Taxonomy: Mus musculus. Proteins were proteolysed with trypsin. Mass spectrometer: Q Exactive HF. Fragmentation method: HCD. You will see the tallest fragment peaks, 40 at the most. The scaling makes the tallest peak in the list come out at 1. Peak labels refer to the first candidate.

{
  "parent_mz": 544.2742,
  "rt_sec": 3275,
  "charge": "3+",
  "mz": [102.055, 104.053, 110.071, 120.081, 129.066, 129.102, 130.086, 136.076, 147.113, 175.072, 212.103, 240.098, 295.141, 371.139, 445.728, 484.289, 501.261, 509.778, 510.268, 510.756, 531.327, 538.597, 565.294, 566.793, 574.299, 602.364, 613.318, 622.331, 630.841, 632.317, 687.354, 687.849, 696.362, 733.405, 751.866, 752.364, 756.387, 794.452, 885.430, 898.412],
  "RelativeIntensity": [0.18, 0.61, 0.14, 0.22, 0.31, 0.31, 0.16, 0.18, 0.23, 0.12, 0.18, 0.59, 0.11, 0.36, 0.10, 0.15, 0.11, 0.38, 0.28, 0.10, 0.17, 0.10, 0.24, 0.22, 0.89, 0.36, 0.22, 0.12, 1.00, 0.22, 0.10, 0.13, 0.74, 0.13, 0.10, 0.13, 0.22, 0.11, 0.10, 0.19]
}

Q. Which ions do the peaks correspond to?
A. y1 (147.113) | y4 (531.327) | y5 (602.364) | y6 (733.405) | y8²⁺ (509.778) | y9²⁺ (574.299) | y10²⁺ (630.841) | y11²⁺ (696.362) | b2 (240.098) | b3 (371.139) | b7 (898.412) | y1-H2O (129.102) | y1-NH3 (130.086) | y8-NH3²⁺ (501.261) | y9-H2O²⁺ (565.294) | y10-NH3²⁺ (622.331) | y11-H2O²⁺ (687.354) | y11-NH3²⁺ (687.849) | a2 (212.103) | parent-NH3³⁺ (538.597) | imm. E (102.055) | imm. M (104.053)

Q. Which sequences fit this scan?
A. [Gln->pyro-Glu]-QQMLEREMAVREK (confidence 99%)

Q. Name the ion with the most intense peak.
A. That's y10²⁺ at m/z 630.841, in other words the last 10 residues (LEREMAVREK), charge 2+.

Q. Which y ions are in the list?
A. y1, y4, y5, y6, y8, y9, y10 and y11.

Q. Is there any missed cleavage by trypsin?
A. Uncut after R6 and R11; total 2.